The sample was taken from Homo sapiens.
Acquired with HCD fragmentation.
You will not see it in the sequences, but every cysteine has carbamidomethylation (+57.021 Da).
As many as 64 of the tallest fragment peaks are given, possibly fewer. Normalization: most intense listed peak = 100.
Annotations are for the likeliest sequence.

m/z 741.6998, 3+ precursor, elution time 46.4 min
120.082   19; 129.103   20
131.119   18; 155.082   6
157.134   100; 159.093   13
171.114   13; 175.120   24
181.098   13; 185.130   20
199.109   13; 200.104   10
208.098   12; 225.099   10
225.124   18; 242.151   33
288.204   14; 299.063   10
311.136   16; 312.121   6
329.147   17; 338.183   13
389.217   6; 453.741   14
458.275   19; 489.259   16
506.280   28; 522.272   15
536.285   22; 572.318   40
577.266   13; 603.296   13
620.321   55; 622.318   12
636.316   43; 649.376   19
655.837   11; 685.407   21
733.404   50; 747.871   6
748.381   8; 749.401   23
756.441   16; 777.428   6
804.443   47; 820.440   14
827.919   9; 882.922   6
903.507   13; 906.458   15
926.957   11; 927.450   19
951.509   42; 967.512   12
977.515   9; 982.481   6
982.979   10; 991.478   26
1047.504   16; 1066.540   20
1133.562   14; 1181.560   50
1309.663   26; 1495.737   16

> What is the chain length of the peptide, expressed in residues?
Length: 19 residues.

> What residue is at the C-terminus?
Residue: arginine (R).

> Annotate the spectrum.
{"y1": 175.120, "y2": 288.204, "y4": 506.280, "y5": 620.321, "y6": 733.404, "y7": 804.443, "y8": 951.509, "y9": 1066.540, "y10": 1181.560, "y11": 1309.663, "y12": 1495.737, "y12^2+": 748.381, "y16^2+": 926.957, "y17^2+": 991.478, "b2": 242.151, "y5-NH3": 603.296, "y15-NH3^2+": 882.922, "y17-H2O^2+": 982.481, "b2-NH3": 225.124, "int AL-CO": 157.134, "int AL": 185.130, "int AQ": 200.104, "int QEA-H2O": 311.136, "int QEA": 329.147, "imm F": 120.082, "imm W": 159.093, "y17-H2O^2+ isotope": 982.979}

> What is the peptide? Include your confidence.
IQEAQSAWKDDFALNSMLR, 0.99

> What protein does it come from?
Probable splicing factor YJU2B (YJU2B, P13994), residues 169 to 187.